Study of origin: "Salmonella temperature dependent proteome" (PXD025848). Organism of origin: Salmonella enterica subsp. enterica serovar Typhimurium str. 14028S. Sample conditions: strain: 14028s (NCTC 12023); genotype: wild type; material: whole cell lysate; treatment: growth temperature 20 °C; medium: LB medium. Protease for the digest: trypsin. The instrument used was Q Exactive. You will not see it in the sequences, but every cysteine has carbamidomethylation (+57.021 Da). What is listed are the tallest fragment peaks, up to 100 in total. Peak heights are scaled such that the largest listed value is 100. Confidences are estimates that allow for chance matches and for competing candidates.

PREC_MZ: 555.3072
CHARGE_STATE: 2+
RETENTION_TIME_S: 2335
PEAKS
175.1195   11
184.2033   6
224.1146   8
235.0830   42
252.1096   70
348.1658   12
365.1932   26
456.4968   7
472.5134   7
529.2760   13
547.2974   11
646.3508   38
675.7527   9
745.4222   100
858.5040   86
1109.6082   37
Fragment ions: y(1) +R = 175.1195, y(5) = 646.3508, y(6) +V = 745.4222, y(7) +I = 858.5040, b(2) +NH = 252.1096, b(3) +I = 365.1932, b(2)-NH3 = 235.0830, b(3)-NH3 = 348.1658, b(5)-H2O = 547.2974, a(2) = 224.1146, parent = 1109.6082
Best hit: NHIVTLQER (99%)
Molecular formula: C47H80N16O15 | Theoretical neutral mass: 1108.5989 Da | Cleavages seen: 4 of 8 | Order not shown by the fragments: N1-H2, T5-E8